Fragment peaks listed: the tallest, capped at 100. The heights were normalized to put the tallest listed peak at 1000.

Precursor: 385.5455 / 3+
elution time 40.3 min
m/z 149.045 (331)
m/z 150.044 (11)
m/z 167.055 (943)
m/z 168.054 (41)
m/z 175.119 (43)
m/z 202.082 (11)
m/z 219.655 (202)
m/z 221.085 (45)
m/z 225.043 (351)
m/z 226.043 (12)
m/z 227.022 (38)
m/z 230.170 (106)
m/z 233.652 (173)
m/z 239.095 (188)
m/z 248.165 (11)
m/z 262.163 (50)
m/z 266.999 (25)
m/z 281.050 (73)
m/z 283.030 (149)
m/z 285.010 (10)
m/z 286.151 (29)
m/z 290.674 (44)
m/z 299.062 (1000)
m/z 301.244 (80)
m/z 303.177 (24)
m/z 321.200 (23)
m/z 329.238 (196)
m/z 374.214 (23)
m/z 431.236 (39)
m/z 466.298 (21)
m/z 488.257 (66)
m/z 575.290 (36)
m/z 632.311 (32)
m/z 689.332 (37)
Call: [+229.1629]-VHGGSGGAQR (confidence 0.99)
PTMs: a TMT 6/10/11-plex tag on the N-terminus
Bonds covered: 9 of 9
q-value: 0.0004
From protein: PDZ and LIM domain protein 3 (PDLIM3, Q53GG5)
Position in protein: 281-290
Protein's organism: Homo sapiens
Fragment matches: 329.24 [b1], 233.65 [b2 2+], 230.17 [tag ion], 301.24 [a1], 488.26 [y5], 262.16 [b3 2+], 290.67 [b4 2+], 175.12 [y1], 431.24 [y4], 689.33 [y8], 575.29 [y6], 632.31 [y7], 286.15 [y2-NH3], 303.18 [y2], 374.21 [y3], 466.30 [b2], 202.08 [internal GGS]

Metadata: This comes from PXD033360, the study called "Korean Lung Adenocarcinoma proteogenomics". Sample source (organism): Homo sapiens. Conditions of this sample: material: lung tissue; clinical group: never-smoker lung adenocarcinoma without EGFR or ALK alteration; extract: tryptic peptides, high-pH reversed-phase fraction, global proteome; fraction: 6. Protease: trypsin. Fragmentation: HCD; instrument: Q Exactive.